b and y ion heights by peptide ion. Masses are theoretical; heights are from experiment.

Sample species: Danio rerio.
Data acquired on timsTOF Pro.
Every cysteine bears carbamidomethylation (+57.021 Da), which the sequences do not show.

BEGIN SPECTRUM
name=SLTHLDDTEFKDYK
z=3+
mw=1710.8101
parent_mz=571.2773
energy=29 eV
#m/e	intensity	Annotation
1273.595	8	y10
1160.511	8	y9
1159.527	7	b10
1012.458	20	b9
930.457	23	y7
883.416	23	b8
829.409	35	y6
812.896	47	y13^2
783.360	59	b13^2
782.368	7	b7
756.354	10	y12^2
705.830	25	y11^2
701.828	100	b12^2
700.366	35	y5
667.341	42	b6
637.301	40	y10^2
580.759	28	y9^2
580.267	50	b10^2
553.298	33	y4
552.314	41	b5
523.245	89	y8^2
506.733	63	b9^2
465.732	32	y7^2
442.211	38	b8^2
439.230	26	b4
425.203	44	y3
350.687	73	y5^2
310.176	20	y2
END SPECTRUM

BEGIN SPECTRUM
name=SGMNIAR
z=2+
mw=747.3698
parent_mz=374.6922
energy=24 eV
#m/e	intensity	Annotation
661.345	31	y6
604.324	24	y5
473.283	100	y4
390.144	20	b4
359.240	34	y3
276.101	9	b3
246.156	17	y2
END SPECTRUM

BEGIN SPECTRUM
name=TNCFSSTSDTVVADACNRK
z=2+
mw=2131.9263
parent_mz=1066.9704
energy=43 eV
#m/e	intensity	Annotation
1485.616	35	b14
1101.415	59	b10
1032.526	14	y9
1000.368	52	b9
933.457	43	y8
885.341	59	b8
834.389	45	y7
798.309	32	b7
763.352	51	y6
697.261	16	b6
648.325	75	y5
610.229	67	b5
577.287	17	y4
523.197	13	b4
417.257	28	y3
376.129	100	b3
END SPECTRUM

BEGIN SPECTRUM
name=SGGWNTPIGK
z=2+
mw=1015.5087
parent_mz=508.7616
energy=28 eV
#m/e	intensity	Annotation
929.484	10	y9
872.462	15	y8
870.410	4	b9
815.441	15	y7
813.389	4	b8
700.305	4	b7
629.362	100	y6
603.252	12	b6
515.319	62	y5
502.204	9	b5
414.271	94	y4
388.162	24	b4
317.218	9	y3
204.134	7	y2
END SPECTRUM

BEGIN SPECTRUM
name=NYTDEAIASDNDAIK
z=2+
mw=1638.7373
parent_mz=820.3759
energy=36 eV
#m/e	intensity	Annotation
1362.638	13	y13
1261.591	11	y12
1146.564	11	y11
1017.521	53	y10
946.484	24	y9
878.389	12	b8
833.400	100	y8
807.352	33	b7
762.363	80	y7
694.268	43	b6
675.331	12	y6
623.231	45	b5
560.304	71	y5
494.188	64	b4
446.261	41	y4
379.161	27	b3
331.234	12	y3
278.114	33	b2
END SPECTRUM

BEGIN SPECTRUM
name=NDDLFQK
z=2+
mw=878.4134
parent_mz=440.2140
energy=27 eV
#m/e	intensity	Annotation
765.378	37	y6
733.315	38	b6
650.351	47	y5
535.324	100	y4
422.240	80	y3
345.104	25	b3
275.171	44	y2
230.077	50	b2
END SPECTRUM